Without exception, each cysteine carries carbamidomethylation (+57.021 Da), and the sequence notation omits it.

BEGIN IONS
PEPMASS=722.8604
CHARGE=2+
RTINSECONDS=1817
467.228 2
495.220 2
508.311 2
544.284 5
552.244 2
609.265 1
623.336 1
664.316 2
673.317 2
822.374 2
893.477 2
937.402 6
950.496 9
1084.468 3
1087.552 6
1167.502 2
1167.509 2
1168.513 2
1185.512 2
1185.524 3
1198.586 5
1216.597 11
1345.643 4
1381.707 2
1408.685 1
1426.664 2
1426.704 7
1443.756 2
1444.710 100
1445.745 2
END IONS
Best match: VEEHGGNVDFTLK - secure, 99%
Mods: none
Share of listed intensity explained: 90%
Bonds covered: 10 of 12
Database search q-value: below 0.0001
Source protein: Riboflavin synthase (D1632_17795, A0A3M7L860)
Location: 15-27
Protein's organism: Chryseobacterium nematophagum
Peak assignments: 508.31 -> y4, 623.34 -> y5, 893.48 -> y8, 950.50 -> y9, 1087.55 -> y10, 544.28 -> y10++, 1216.60 -> y11, 1345.64 -> y12, 673.32 -> y12++, 495.22 -> b4, 552.24 -> b5, 609.27 -> b6, 822.37 -> b8, 937.40 -> b9, 1084.47 -> b10, 1185.51 -> b11, 1198.59 -> y11-H2O, 664.32 -> y12-H2O++, 1167.51 -> b11-H2O, 467.23 -> a4, 1444.71 -> p, 1168.51 -> b11-H2O 13C

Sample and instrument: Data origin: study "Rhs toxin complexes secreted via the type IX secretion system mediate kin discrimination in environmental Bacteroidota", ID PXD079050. The sample is from Chryseobacterium nematophagum. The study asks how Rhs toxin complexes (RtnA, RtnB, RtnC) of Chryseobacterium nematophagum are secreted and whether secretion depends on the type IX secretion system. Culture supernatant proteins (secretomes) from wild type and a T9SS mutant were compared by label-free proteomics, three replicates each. Sample conditions: material: culture supernatant (secreted proteins); time: overnight culture; extract: TCA precipitation. Proteolysis was carried out with trypsin. Data acquired on timsTOF HT.